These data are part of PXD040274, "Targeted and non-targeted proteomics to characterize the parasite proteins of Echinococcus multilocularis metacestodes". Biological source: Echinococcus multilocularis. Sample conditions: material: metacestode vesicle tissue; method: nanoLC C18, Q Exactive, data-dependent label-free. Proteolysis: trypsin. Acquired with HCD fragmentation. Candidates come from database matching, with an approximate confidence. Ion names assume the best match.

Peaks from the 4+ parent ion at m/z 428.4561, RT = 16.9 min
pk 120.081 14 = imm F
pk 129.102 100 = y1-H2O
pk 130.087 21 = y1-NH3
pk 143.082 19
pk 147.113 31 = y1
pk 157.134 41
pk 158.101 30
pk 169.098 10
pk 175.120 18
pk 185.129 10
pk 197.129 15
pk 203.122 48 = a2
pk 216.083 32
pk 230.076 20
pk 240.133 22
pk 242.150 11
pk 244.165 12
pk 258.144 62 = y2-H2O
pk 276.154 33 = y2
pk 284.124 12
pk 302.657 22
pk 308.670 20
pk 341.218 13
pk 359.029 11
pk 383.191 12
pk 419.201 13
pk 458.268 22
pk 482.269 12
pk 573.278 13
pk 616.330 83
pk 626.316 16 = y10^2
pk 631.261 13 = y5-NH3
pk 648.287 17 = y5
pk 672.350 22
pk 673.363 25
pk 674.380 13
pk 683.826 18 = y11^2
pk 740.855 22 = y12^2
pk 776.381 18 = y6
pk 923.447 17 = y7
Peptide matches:
1. MVNDAEKFKQEDEK, near certain, 99%
Mods: none | Elemental formula: C72H115N19O27S | Calculated monoisotopic mass: 1709.7931 Da | Precursor error: +1.3 ppm | Cleavages seen: 8 of 13 | Stretches of unproven order: M1-V2, A5-K7, Q10-D12